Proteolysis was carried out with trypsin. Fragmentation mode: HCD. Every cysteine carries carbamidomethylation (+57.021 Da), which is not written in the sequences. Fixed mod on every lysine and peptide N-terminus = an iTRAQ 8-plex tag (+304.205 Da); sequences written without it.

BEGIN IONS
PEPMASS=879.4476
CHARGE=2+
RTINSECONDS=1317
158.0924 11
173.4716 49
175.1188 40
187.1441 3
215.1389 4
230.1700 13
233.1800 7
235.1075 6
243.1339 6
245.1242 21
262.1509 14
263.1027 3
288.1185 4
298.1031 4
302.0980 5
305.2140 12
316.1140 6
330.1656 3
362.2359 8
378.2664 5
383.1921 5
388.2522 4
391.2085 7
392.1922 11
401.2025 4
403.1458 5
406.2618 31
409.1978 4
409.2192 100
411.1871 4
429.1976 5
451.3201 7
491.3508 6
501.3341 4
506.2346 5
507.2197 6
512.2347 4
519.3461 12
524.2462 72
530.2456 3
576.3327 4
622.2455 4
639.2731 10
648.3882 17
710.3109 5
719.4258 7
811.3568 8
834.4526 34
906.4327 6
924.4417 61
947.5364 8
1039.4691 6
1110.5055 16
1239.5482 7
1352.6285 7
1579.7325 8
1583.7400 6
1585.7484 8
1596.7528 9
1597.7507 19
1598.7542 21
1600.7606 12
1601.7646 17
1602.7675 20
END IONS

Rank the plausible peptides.
TIEADLTADDFSR - 99%

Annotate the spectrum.
409.2192 y3
524.2462 y4
924.4417 y8
175.1188 y1
834.4526 b5
406.2618 b1
245.1242 y2-17
648.3882 b3
1110.5055 y10
262.1509 y2
305.2140 cleaved tag
519.3461 b2
392.1922 y3-17
158.0924 y1-17
639.2731 y5
947.5364 b6
811.3568 y7
391.2085 y3-18
719.4258 b4
1239.5482 y11
1352.6285 y12
1039.4691 y9
235.1075 int FS
316.1140 int EAD
243.1339 int IE
491.3508 a2
507.2197 y4-17
906.4327 y8-18
710.3109 y6
429.1976 int IEAD
378.2664 a1
302.0980 int ADD
403.1458 int TADD
506.2346 y4-18
215.1389 int LT
401.2025 int ADLT
622.2455 y5-17
288.1185 int TAD
298.1031 int EAD-18
501.3341 b2-18
263.1027 int DF
330.1656 int DLT
187.1441 int LT-28

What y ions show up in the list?
y1, y2, y3, y4, y5, y6, y7, y8, y9, y10, y11 and y12.

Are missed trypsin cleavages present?
There are none.